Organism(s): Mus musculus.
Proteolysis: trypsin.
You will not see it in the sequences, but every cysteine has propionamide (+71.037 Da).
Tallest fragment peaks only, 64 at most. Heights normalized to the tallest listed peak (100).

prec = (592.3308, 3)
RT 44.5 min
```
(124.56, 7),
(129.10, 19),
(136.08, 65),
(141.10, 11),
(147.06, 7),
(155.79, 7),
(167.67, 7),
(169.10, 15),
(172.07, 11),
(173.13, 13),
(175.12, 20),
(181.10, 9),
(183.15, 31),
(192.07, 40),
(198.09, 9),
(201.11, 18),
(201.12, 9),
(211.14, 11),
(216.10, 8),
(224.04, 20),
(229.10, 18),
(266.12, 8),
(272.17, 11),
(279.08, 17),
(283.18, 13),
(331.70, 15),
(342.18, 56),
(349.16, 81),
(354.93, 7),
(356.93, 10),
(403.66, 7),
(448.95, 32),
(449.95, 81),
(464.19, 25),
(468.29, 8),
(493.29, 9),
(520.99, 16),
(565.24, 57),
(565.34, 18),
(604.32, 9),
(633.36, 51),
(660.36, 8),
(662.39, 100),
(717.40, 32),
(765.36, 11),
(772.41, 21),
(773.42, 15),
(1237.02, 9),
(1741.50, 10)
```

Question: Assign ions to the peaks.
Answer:
m/z 175.12: y1
m/z 272.17: y2
m/z 468.29: y4
m/z 565.34: y5
m/z 283.18: y5^2
m/z 662.39: y6
m/z 331.70: y6^2
m/z 633.36: y12^2
m/z 717.40: y14^2
m/z 229.10: b2
m/z 342.18: b3
m/z 660.36: b7-H2O
m/z 773.42: b8-H2O
m/z 201.11: a2
m/z 604.32: internal-PALGHQ

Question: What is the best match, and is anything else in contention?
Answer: MPLPAPALGHQPPPVPR
Estimated probability: 99%

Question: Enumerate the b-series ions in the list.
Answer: b2 and b3.